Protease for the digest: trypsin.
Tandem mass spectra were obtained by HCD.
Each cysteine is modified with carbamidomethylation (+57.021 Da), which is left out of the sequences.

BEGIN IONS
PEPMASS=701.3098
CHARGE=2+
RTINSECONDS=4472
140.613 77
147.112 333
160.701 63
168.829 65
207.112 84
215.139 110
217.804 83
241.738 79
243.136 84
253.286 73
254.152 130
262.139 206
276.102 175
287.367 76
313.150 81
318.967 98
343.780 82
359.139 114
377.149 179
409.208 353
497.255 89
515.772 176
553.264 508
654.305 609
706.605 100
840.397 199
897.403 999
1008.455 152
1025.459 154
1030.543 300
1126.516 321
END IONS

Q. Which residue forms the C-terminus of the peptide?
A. Lysine, i.e. K.

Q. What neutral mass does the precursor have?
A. It comes to 1400.605 Da, via (m/z − 1.00728) × 2.

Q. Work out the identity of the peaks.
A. 147.11 y1, 262.14 y2, 409.21 y3, 553.26 y5, 654.31 y6, 840.40 y7, 897.40 y8, 1025.46 y9, 1126.52 y10, 276.10 b3, 377.15 b4, 313.15 b4-CH4SO, 359.14 b4-H2O

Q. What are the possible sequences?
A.
1. AGM(ox)TQGWTGSFDK	near certain, 99%

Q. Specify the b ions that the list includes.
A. b3 and b4.